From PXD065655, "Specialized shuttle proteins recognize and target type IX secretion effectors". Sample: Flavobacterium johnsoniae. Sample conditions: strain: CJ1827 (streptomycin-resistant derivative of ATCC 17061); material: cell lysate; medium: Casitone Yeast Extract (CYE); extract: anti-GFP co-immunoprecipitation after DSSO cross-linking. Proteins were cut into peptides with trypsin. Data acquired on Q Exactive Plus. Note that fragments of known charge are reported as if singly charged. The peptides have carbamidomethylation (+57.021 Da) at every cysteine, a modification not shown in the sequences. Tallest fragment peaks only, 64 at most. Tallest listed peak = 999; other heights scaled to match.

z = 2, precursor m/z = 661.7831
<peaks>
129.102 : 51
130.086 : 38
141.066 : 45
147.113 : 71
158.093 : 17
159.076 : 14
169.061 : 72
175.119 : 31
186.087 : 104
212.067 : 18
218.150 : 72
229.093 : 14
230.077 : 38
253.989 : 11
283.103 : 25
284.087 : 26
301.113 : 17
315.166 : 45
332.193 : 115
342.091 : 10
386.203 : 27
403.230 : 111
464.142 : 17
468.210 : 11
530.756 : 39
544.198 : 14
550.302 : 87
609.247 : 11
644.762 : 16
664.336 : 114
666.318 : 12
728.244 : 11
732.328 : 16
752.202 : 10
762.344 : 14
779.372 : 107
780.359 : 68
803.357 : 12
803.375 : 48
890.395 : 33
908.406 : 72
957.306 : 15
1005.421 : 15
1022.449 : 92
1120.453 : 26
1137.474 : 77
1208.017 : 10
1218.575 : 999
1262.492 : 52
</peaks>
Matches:
- ANN[+0.9840]NEDNFANAK (confidence 0.99)
PTMs: deamidation on N3
Monoisotopic mass: 1321.5535 Da
Precursor mass error: -1.4 ppm
Matched intensity: 50%
Bond coverage: 10 of 11
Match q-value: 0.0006
Protein: Tetratricopeptide TPR_2 repeat protein (Fjoh_2585, A5FGQ1)
Protein positions: 196-207
Organism: Flavobacterium johnsoniae
Neutral mass: 1321.552 Da
Residues the ladder does not order: A1-N2
Fragment matches: y1 +K at 147.113, y2 +A at 218.150, y3 +N at 332.193, y4 +A at 403.230, y5 +F at 550.302, y6 +N at 664.336, y7 +D at 779.372, y8 +E at 908.406, y9 +N at 1022.449, y10 +N[+0.9840] at 1137.474, b2 +AN at 186.087, b3 +N[+0.9840] at 301.113, b5 +NE at 544.198, y1-H2O at 129.102, y1-NH3 at 130.086, y3-NH3 at 315.166, y4-NH3 at 386.203, y7-NH3 at 762.344, y8-H2O at 890.395, y9-NH3 at 1005.421, y10-NH3 at 1120.453, b2-NH3 at 169.061, b3-H2O at 283.103, b3-NH3 at 284.087, a2 at 158.093, int(NN[+0.9840]) at 230.077